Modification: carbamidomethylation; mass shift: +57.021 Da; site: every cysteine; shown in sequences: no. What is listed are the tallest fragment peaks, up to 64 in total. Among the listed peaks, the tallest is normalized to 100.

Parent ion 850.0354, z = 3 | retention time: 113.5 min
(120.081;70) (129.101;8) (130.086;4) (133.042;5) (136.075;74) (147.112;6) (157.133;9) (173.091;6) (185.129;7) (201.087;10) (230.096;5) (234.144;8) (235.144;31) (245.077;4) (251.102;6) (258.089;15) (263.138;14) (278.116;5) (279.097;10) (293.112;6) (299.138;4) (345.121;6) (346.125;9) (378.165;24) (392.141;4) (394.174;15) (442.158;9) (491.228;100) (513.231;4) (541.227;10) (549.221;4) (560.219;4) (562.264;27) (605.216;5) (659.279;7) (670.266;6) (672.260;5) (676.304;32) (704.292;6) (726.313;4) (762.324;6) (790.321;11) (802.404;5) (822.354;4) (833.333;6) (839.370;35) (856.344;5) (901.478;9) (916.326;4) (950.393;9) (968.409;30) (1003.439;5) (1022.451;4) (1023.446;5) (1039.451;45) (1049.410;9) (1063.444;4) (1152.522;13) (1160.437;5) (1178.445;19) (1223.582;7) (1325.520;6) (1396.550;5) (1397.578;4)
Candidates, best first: {"VYDYYETDEFAIAEYNAPCSK": "confident"}
PTMs: only the fixed ones
Formula: C115H158N24O40S
Theoretical neutral mass: 2547.0788 Da
Error: +2.2 ppm
Bond coverage: 18 of 20
Source protein: Alpha-2-macroglobulin (A2M, P01023)
Residues whose order the peaks leave open: V1-Y2, T7-D8
Labelled peaks:
(120.081;70)[F immonium] (129.101;8)[y1-H2O+] (130.086;4)[y1-NH3+] (133.042;5)[C(cam) immonium] (136.075;74)[Y immonium] (147.112;6)[y1+] (157.133;9)[int(AI-CO)] (173.091;6)[int(AE-CO)] (185.129;7)[int(AI)] (201.087;10)[int(AE)] (230.096;5)[int(PC-CO)] (234.144;8)[y2+] (235.144;31)[a2+] (245.077;4)[int(DE)] (251.102;6)[int(YD-CO)] (258.089;15)[int(PC)] (263.138;14)[b2+] (278.116;5)[?] (279.097;10)[int(YD)] (293.112;6)[int(YE)] (299.138;4)[?] (345.121;6)[int(PCS)] (346.125;9)[int(ETD)] (378.165;24)[b3+] (392.141;4)[?] (394.174;15)[y3+] (442.158;9)[int(YDY)] (491.228;100)[y4+] (513.231;4)[a4+] (541.227;10)[b4+] (549.221;4)[?] (560.219;4)[?] (562.264;27)[y5+] (605.216;5)[?] (659.279;7)[y6-NH3+] (670.266;6)[?] (672.260;5)[?] (676.304;32)[y6+] (704.292;6)[b5+] (726.313;4)[?] (762.324;6)[?] (790.321;11)[?] (802.404;5)[?] (822.354;4)[y7-NH3+] (833.333;6)[b6+] (839.370;35)[y7+] (856.344;5)[?] (901.478;9)[?] (916.326;4)[?] (950.393;9)[y8-H2O+] (968.409;30)[y8+] (1003.439;5)[?] (1022.451;4)[?] (1023.446;5)[?] (1039.451;45)[y9+] (1049.410;9)[b8+] (1063.444;4)[?] (1152.522;13)[y10+] (1160.437;5)[b9-H2O+] (1178.445;19)[b9+] (1223.582;7)[y11+] (1325.520;6)[b10+] (1396.550;5)[b11+] (1397.578;4)[?]

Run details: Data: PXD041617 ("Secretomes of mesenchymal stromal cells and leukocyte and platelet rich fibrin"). The sample derives from Homo sapiens. Conditions of this sample: material: L-PRF conditioned medium; extract: conditioned medium, 3 kDa ultrafiltration. Proteins were cut into peptides with trypsin. These are HCD spectra acquired on LTQ Orbitrap Elite.